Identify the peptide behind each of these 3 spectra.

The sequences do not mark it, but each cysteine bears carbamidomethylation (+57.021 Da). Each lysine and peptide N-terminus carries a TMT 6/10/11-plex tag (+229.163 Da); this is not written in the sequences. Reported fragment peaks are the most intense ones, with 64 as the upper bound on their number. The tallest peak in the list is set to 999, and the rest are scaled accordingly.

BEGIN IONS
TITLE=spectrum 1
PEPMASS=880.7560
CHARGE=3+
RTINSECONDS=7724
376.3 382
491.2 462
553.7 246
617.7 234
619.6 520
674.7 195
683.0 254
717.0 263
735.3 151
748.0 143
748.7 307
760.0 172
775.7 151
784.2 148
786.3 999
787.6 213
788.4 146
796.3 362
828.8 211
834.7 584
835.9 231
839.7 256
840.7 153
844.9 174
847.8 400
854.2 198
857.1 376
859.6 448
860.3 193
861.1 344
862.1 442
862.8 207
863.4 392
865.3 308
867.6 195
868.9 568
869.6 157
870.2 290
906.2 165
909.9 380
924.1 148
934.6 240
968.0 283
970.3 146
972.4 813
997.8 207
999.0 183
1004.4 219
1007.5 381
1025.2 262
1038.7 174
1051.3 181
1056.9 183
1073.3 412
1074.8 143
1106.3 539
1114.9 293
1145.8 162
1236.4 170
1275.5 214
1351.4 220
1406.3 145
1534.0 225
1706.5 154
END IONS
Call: DNLTLWTSDMQGDGEEQN[+0.9840]K
Confidence: 0.98
Modified residues: deamidation on N18
Fragment assignments:
786.3 b_5
972.4 b_6
834.7 y_13++
1106.3 y_8
491.2 y_2
1073.3 b_7
376.3 y_1
796.3 b_12++
553.7 y_8++
934.6 y_6
617.7 y_9++
1275.5 b_9
854.2 b_13++
860.3 y_5-NH3
844.9 b_13-H2O++
1706.5 b_13
784.2 y_12++

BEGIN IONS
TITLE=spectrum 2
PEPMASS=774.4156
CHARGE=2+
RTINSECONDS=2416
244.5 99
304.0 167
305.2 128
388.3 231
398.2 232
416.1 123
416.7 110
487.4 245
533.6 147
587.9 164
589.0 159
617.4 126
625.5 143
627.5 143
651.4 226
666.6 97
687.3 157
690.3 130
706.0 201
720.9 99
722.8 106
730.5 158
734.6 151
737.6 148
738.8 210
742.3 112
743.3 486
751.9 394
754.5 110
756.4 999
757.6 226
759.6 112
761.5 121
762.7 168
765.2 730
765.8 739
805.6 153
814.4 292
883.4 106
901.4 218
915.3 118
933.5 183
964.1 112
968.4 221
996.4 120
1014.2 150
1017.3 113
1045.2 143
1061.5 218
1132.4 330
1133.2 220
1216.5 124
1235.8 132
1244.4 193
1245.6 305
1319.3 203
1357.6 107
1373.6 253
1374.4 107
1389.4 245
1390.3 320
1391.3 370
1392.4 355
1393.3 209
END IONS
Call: SVAQQASLTEQ[+0.9840]R
Confidence: 0.95
Modified residues: deamidation on Q11
Fragment assignments:
765.2 prec-H2O++
743.3 b_5
1132.4 y_10
814.4 b_6
1373.6 b_11
398.2 b_2-H2O
388.3 a_2
1133.2 y_10 13C
1061.5 y_9
901.4 b_7
304.0 y_2
416.1 b_2 or y_3-NH3
996.4 b_8-H2O
1374.4 b_11 13C
883.4 b_7-H2O

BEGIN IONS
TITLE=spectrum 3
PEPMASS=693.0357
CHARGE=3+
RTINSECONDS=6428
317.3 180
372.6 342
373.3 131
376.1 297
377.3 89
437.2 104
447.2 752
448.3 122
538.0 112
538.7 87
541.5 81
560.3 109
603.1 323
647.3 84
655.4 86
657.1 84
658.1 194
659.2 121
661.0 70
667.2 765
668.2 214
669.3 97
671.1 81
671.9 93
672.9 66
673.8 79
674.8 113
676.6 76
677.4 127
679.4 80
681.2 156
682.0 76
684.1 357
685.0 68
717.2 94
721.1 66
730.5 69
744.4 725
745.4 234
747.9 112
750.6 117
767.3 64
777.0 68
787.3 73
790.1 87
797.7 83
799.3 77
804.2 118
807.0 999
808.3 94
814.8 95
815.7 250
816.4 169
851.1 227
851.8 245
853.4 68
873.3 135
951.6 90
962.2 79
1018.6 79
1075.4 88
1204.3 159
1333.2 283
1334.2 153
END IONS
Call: SPGTSMN[+0.9840]GLEEPSIAK
Confidence: 0.95
Modified residues: deamidation on N7
Fragment assignments:
807.0 b_14-H2O++
667.2 b_11++
447.2 y_2
744.4 y_5
372.6 y_5++
603.1 b_10++
376.1 y_1
815.7 b_14++
851.8 b_15++
745.4 y_5 13C
1204.3 b_10
873.3 y_6
448.3 y_2 13C
804.2 y_13++
538.0 b_9++
560.3 y_3
437.2 y_6++
377.3 y_1 13C
1075.4 b_9
647.3 y_4
962.2 b_8

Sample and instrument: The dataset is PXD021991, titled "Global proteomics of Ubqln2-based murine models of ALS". Species in the dataset: Homo sapiens and Mus musculus. Recorded for this sample: material: hippocampus; tmt channels: Ubqln2 knockout and wild type littermates mixed; method: TMT10-plex SPS-MS3, Orbitrap Fusion; fraction: 11. Digestion: trypsin. For these spectra the fragmentation method was CID. MS2 resolution: low (0.5 m/z tolerance).